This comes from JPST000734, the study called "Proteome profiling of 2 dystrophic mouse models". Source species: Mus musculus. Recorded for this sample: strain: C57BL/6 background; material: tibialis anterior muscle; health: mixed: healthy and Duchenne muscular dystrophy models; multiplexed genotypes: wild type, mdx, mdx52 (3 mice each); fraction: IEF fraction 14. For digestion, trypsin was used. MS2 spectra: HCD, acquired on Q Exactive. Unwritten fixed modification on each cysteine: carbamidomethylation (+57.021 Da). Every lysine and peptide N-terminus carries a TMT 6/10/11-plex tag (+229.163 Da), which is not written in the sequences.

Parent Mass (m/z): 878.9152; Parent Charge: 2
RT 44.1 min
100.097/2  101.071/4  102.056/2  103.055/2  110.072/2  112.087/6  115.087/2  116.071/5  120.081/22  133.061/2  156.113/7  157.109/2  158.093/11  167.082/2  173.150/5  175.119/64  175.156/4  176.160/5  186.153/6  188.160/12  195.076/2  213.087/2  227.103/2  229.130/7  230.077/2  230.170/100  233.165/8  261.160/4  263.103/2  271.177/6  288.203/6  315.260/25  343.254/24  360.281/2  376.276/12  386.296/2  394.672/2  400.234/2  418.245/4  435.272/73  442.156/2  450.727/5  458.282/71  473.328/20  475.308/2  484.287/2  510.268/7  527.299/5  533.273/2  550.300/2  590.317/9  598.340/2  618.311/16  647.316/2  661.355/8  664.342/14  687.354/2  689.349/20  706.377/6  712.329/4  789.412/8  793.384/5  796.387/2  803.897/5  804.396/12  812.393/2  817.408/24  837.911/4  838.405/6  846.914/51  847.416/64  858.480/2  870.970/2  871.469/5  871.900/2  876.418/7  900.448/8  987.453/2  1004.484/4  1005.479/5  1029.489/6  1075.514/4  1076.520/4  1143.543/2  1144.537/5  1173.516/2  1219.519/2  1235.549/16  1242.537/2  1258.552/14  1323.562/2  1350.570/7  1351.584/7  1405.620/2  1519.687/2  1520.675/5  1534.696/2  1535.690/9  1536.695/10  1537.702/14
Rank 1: LDCAQM[+15.9949]ENDFLR
Conf.: 99%
Modifications: oxidation on M6; Precursor mass error: +2.0 ppm; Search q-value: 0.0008; Protein's organism: Mus musculus
Assignments:
101.071,immonium Q
102.056,immonium E
112.087,immonium R-NH3
120.081,immonium F
157.109,y1-H2O
158.093,y1-NH3
175.119,y1
230.077,int. ND
230.170,whole tag
233.165,int. FL-CO
261.160,int. FL
263.103,int. DF
271.177,y2-NH3
288.203,y2
315.260,a1
343.254,b1
418.245,y3-NH3
435.272,y3
458.282,b2
533.273,y4-NH3
550.300,y4
590.317,a3
618.311,b3
647.316,y5-NH3
661.355,a4
664.342,y5
689.349,b4
789.412,a5
793.384,y6
817.408,b5
846.914,prec-CH4SO 2+
847.416,prec-CH4SO 2+ isotope
876.418,y7-CH4SO
900.448,b6-CH4SO
1004.484,y8-CH4SO
1005.479,y8-CH4SO isotope
1029.489,b7-CH4SO
1075.514,y9-CH4SO
1076.520,y9-CH4SO isotope
1235.549,y10-CH4SO
1258.552,b9-CH4SO
1350.570,y11-CH4SO
1351.584,y11-CH4SO isotope
1405.620,b10-CH4SO